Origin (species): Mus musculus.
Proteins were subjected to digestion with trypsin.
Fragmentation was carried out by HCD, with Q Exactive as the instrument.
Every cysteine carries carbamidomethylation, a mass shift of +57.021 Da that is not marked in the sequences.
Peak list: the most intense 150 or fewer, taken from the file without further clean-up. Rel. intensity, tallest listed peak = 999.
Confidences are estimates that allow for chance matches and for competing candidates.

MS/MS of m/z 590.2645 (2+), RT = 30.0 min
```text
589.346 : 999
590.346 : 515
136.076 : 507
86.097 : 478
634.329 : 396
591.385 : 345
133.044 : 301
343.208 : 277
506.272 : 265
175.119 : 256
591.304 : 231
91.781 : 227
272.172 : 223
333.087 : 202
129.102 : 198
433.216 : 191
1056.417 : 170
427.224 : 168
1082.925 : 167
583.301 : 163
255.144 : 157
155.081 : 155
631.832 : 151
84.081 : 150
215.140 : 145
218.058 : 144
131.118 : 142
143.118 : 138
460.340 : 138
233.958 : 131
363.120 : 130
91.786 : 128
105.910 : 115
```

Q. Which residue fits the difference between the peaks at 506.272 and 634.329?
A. With a residue mass of 128.059, glutamine (Q) matches the gap of 128.057.

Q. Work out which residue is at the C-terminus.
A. R, arginine.

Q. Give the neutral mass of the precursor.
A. (m/z − 1.00728) × 2 = 1178.514 Da.

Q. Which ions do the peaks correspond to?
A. a1+ = 133.044; immonium Y = 136.076; y1+ = 175.119; b2+ = 218.058; y2-NH3+ = 255.144; y2+ = 272.172; b3+ = 333.087; y3+ = 343.208; y4+ = 506.272; y5+ = 634.329

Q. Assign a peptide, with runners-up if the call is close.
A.
1) CGDNVQYAPR [99%]

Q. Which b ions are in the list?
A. b2 and b3.

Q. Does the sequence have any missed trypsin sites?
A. No site was missed.